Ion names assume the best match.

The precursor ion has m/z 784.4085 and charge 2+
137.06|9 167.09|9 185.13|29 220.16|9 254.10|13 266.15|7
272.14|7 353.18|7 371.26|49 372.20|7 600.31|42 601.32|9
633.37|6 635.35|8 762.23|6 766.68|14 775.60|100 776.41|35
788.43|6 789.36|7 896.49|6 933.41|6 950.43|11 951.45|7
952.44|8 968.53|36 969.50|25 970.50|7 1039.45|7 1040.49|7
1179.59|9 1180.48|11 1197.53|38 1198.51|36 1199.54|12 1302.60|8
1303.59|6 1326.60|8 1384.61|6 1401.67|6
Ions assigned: y1-H2O 167.09 | y1 185.13 | y2-H2O 254.10 | b2 266.15 | y2 272.14 | y3-H2O 353.18 | y3 371.26 | y3 M+1 372.20 | y5 600.31 | y5 M+1 601.32 | b5 635.35 | parent-H2O²⁺ 775.60 | y8 933.41 | b8-H2O 950.43 | b8 968.53 | b8 M+1 969.50 | b10-H2O 1179.59 | b10-NH3 1180.48 | b10 1197.53 | b10 M+1 1198.51 | y11 1302.60 | y11 M+1 1303.59 | y12-NH3 1384.61 | y12 1401.67
Call: R(+10)VLQQFADNDVSR(+10) (very high, 99%)
Calculated mass: 1566.8017 Da
Error: +0.4 ppm
Explained intensity: 76%
Protein: Peroxisomal multifunctional enzyme type 2 (HSD17B4, P51659)
Measured neutral mass: 1566.802 Da

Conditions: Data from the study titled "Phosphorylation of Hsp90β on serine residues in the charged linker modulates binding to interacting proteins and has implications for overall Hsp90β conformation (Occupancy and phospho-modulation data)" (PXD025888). The biological material was derived from Homo sapiens. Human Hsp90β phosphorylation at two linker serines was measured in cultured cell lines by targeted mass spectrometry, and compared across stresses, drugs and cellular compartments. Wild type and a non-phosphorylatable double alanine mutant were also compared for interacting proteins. Measured on Orbitrap Fusion. Fragment masses are of low resolution, good to about 0.5 m/z.